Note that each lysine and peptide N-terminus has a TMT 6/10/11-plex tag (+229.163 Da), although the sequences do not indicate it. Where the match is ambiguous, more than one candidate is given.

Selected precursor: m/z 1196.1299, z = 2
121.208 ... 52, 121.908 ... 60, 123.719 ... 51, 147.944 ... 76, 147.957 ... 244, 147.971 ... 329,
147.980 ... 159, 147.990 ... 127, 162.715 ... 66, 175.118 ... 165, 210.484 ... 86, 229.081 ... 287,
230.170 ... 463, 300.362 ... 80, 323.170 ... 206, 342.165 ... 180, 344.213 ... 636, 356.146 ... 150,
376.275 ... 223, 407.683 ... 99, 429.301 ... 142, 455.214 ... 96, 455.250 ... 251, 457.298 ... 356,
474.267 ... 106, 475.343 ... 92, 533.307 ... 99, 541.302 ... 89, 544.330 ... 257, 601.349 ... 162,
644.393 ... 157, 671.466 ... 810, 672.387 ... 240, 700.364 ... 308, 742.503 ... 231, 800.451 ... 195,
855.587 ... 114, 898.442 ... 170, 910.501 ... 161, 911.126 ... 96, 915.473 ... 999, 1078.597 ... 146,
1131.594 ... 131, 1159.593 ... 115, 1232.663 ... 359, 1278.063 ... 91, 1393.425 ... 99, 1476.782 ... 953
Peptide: NLSGAQDPFPGPAPIPEEVAR
Match confidence: near certain
Intensity explained: 63% | Bond coverage: 13 of 20 | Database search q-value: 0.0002 | Protein match: WD repeat-containing protein 46 (WDR46, Q5TJE7) | Organism: Canis lupus | Neutral mass: 2390.245 Da | Stretches of unproven order: P8-F9, P10-G11, P12-A13, P14-I15, P16-E17, E18-A20
Peak labels: {"175.118": "y1", "230.170": "cleaved tag", "323.170": "int. PGPA", "344.213": "b1", "356.146": "int. PEE", "429.301": "a2", "455.214": "int. PEEV", "457.298": "b2", "474.267": "y4", "533.307": "int. PGPAPI", "544.330": "b3", "601.349": "b4", "644.393": "a5", "672.387": "b5", "700.364": "y6", "800.451": "b6", "898.442": "b7-NH3", "910.501": "y8", "915.473": "b7", "1078.597": "y10", "1131.594": "a9", "1159.593": "b9", "1232.663": "y12", "1476.782": "y14"}

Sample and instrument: Taxon: Canis lupus familiaris. Conditions of this sample: strain: MDCK-II. Peptides were produced with trypsin as the protease. Acquisition was done on Orbitrap Fusion Lumos.